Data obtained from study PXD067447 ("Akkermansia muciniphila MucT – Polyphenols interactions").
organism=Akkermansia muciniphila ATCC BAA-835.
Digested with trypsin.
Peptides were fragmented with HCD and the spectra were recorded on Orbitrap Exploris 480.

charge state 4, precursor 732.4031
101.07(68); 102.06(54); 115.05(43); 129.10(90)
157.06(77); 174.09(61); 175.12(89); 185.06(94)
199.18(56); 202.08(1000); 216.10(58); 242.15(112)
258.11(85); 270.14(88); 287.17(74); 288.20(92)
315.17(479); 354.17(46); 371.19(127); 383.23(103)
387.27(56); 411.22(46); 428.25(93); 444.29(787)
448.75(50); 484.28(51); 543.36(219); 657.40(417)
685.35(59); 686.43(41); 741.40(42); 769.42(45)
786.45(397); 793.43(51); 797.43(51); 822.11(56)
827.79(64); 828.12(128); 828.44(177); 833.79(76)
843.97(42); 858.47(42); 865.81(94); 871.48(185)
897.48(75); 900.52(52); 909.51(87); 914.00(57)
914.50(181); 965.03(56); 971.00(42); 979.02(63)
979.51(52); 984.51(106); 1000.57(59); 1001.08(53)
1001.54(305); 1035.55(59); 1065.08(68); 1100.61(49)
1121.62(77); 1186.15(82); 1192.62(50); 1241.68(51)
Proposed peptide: SNILQELEAEIKKATASVSQENVGVIR (99%)
PTMs: none
Bond coverage: 18 of 26
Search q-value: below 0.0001
Protein match: ATP synthase subunit alpha (atpA, B2UNX6)
Taxon: Akkermansia muciniphila
Peak labels:
101.07,Q immonium
102.06,E immonium
174.09,a2
175.12,y1
185.06,b2-NH3
202.08,b2
216.10,internal SQ
242.15,internal LQ
258.11,internal QE
287.17,a3
288.20,y2
315.17,b3
371.19,internal LQE
387.27,y3
411.22,b4-NH3
428.25,b4
444.29,y4
448.75,y8-H2O^2+
484.28,internal ILQE
543.36,y5
657.40,y6
685.35,b6
769.42,y7-NH3
786.45,y7
828.44,b23^3+
833.79,y23^3+
871.48,y24^3+
897.48,y8-NH3
900.52,y17^2+
914.00,b17^2+
914.50,y8
984.51,y9-NH3
1000.57,y19^2+
1001.54,y9
1065.08,y20^2+
1100.61,y10
1121.62,y21^2+
1186.15,y22^2+
1192.62,b22^2+